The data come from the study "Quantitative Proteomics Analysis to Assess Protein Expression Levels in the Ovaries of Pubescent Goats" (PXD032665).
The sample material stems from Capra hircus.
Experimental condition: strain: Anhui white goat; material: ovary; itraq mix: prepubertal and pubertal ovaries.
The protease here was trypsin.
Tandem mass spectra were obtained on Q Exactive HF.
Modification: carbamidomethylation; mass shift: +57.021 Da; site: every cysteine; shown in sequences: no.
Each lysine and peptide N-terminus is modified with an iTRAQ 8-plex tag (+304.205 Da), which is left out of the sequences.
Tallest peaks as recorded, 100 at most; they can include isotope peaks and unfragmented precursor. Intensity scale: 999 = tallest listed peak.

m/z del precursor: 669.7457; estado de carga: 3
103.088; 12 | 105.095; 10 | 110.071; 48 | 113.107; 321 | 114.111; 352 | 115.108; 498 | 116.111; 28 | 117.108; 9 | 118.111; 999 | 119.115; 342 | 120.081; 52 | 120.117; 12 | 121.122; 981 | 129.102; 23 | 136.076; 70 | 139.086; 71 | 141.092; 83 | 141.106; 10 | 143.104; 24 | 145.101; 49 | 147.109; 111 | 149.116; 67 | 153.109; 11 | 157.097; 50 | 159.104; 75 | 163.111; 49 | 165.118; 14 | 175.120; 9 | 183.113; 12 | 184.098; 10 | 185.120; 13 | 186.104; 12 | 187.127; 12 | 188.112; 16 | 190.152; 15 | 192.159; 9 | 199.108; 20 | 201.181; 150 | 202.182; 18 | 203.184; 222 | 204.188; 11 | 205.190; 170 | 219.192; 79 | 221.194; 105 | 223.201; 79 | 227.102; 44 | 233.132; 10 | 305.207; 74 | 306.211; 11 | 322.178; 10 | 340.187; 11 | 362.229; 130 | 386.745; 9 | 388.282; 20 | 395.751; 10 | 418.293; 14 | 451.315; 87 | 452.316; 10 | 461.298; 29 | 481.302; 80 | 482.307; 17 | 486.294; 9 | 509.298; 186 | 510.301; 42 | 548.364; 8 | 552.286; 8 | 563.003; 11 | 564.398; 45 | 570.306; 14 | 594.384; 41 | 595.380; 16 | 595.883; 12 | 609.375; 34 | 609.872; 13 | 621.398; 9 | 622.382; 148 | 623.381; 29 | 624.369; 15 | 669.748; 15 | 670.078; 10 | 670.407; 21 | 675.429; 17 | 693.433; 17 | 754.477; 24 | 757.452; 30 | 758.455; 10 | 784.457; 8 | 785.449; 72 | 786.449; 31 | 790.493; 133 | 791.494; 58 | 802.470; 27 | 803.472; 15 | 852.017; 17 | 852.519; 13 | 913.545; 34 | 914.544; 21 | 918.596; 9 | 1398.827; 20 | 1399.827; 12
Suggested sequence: GFIYKPELK
Chance of being right: 0.99
Next best: none found
Mods: only the fixed ones; Elemental formula: C75[13C]21H155N20[15N]3O22; Theoretical neutral mass: 2006.2333 Da; Mass error: -9.0 ppm; Share of listed intensity explained: 69%; Bond coverage: 8 of 8; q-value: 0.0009; Precursor neutral mass: 2006.215 Da; Order not shown by the fragments: none
Peak labels: 113.107 reporter, 114.111 reporter, 115.108 reporter, 116.111 reporter, 117.108 reporter, 118.111 reporter, 119.115 reporter, 120.117 reporter, 121.122 reporter, 136.076 immonium Y, 340.187 int. PEL, 362.229 b1, 386.745 y4-H2O++, 395.751 y4++, 451.315 y1, 452.316 y1 M+1, 481.302 a2, 482.307 a2 M+1, 509.298 b2, 510.301 b2 M+1, 564.398 y2, 594.384 a3, 609.375 b5++, 609.872 b5++ M+1, 622.382 b3, 623.381 b3 M+1, 669.748 precursor+++, 670.078 precursor+++ M+1, 670.407 precursor+++ M+2, 675.429 y3-H2O, 693.433 y3, 757.452 a4, 758.455 a4 M+1, 785.449 b4, 786.449 b4 M+1, 790.493 y4, 791.494 y4 M+1